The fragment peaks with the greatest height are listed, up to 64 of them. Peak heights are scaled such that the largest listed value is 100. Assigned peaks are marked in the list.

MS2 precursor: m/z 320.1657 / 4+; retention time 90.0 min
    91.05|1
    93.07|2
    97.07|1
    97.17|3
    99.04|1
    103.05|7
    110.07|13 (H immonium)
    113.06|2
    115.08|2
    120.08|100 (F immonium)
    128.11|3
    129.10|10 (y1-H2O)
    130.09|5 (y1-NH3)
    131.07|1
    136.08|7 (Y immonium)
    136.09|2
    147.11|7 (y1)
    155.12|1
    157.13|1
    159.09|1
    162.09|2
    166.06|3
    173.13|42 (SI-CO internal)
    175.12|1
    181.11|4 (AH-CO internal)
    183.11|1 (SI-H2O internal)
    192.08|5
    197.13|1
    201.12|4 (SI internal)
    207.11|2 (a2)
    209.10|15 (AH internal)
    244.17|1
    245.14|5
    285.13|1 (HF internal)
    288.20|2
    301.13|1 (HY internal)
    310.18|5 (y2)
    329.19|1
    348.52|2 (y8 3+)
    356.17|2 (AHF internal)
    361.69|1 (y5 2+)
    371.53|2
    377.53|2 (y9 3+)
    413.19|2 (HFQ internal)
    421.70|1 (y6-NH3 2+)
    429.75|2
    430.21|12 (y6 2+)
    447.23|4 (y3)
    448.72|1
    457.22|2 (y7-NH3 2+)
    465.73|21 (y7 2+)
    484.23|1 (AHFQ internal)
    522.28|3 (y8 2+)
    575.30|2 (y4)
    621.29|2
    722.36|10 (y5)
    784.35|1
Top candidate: FSIAHFQHYK (99%)
PTMs: none; Theoretical neutral mass: 1276.6353 Da; Matched intensity: 83%; Cleavages seen: 9 of 9; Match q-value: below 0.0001; Protein match: Secretory 16, isoform I (Sec16, X2JEM2); Position in protein: 1569-1578; Species: Drosophila melanogaster; Residues whose order the peaks leave open: none

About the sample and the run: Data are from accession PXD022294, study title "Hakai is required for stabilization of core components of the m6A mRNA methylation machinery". The analysed material came from Drosophila melanogaster. Conditions of this sample: strain: S2R+; material: cells; genotype: control knockdown (lacZ dsRNA). Digestion of the proteins employed trypsin. Instrument: Q Exactive Plus (fragmentation by HCD).